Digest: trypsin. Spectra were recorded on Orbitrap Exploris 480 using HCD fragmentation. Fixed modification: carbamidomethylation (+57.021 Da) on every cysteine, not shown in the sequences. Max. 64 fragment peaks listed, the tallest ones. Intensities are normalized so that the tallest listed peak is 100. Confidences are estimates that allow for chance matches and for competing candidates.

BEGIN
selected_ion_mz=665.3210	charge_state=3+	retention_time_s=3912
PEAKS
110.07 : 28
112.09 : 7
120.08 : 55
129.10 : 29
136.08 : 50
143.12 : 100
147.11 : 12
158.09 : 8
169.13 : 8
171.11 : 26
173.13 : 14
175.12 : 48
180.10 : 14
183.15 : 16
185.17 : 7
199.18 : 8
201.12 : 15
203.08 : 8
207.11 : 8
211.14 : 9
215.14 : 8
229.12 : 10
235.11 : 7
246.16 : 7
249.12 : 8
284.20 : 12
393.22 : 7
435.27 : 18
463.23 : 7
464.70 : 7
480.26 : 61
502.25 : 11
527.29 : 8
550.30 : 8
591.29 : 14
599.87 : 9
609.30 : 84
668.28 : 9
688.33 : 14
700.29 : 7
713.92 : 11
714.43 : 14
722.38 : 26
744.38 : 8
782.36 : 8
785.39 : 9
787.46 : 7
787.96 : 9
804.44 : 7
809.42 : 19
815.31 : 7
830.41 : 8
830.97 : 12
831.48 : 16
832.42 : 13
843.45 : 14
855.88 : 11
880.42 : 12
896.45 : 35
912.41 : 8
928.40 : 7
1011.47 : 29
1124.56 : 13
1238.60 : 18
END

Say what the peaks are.
y1 175.12, y2 246.16, y3 393.22, y4 480.26, y5 609.30, y6 722.38, y7 809.42, y8 896.45, y9 1011.47, y10 1124.56, y11 1238.60, y12++ 688.33, y14++ 782.36, y15++ 855.88, b2 171.11, b3 284.20, y1-NH3 158.09, y4-NH3 463.23, y5-H2O 591.29, a2 143.12, internal SI-CO 173.13, internal SI 201.12, internal SF-CO 207.11, internal LD 229.12, internal SF 235.11, imm H 110.07, imm R-NH3 112.09, imm F 120.08

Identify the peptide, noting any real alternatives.
GILM[Oxidation]GMHNLDSSIESFAR (prob. 0.95)

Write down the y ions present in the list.
y1, y2, y3, y4, y5, y6, y7, y8, y9, y10, y11, y12, y14 and y15.